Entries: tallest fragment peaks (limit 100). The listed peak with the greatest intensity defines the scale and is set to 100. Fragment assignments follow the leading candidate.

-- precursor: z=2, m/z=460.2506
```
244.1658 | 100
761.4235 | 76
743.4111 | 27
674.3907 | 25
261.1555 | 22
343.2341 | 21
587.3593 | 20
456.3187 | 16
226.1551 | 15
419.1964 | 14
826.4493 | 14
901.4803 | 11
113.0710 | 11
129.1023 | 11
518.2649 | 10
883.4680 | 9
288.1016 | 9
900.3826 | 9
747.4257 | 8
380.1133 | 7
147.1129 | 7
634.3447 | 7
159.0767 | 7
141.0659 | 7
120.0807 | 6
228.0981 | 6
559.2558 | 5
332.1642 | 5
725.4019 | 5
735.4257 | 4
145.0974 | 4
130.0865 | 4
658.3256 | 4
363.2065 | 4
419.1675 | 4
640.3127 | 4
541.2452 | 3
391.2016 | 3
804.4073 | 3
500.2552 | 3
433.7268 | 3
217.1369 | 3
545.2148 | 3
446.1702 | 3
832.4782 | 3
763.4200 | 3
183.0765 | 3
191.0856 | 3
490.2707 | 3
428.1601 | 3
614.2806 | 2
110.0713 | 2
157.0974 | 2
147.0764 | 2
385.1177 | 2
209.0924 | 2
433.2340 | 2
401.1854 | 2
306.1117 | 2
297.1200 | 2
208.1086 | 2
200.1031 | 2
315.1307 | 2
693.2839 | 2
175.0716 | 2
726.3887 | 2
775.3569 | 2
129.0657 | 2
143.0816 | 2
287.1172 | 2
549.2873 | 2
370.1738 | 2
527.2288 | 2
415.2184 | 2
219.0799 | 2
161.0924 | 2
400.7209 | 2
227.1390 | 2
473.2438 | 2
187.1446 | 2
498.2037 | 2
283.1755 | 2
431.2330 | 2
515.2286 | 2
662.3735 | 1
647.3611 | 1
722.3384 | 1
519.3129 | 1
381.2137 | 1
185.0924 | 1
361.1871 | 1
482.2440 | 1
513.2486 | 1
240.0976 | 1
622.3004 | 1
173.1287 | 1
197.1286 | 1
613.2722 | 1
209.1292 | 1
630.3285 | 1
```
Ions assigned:
  147.1129 y1+ +K
  244.1658 y2+ +P
  343.2341 y3+ +V
  456.3187 y4+ +I
  587.3593 y5+ +M
  674.3907 y6+ +S
  761.4235 y7+ +S
  381.2137 y7++
  159.0767 b2+ +GT
  129.1023 y1-H2O+
  130.0865 y1-NH3+
  226.1551 y2-H2O+
  227.1390 y2-NH3+
  743.4111 y7-H2O+
  141.0659 b2-H2O+
  228.0981 b3-H2O+
  315.1307 b4-H2O+
  446.1702 b5-H2O+
  559.2558 b6-H2O+
  658.3256 b7-H2O+
  147.0764 int SS-CO
  175.0716 int SS
  191.0856 int SM-CO
  197.1286 int VP
  219.0799 int SM
  288.1016 int SSM-H2O
  306.1117 int SSM
  332.1642 int SMI
  419.1964 int SSMI
  431.2330 int SMIV
Putative peptide: GTSSMIVPK
Confidence: 99%
Mods: none
Elemental formula: C39H70N10O13S
Monoisotopic mass: 918.4845 Da
Error: +2.4 ppm
Share of listed intensity explained: 62%
Cleavages seen: 7 of 8
Protein match: F-box/WD repeat-containing protein 1A (BTRC, Q9Y297)
Location: 114-122
Observed mass: 918.487 Da
Residues whose order the peaks leave open: G1-T2

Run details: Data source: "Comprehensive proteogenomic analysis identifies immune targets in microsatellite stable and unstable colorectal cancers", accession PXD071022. Material from Homo sapiens was analysed. Data were acquired on peptides that had not been treated with a protease. Run on Orbitrap Ascend.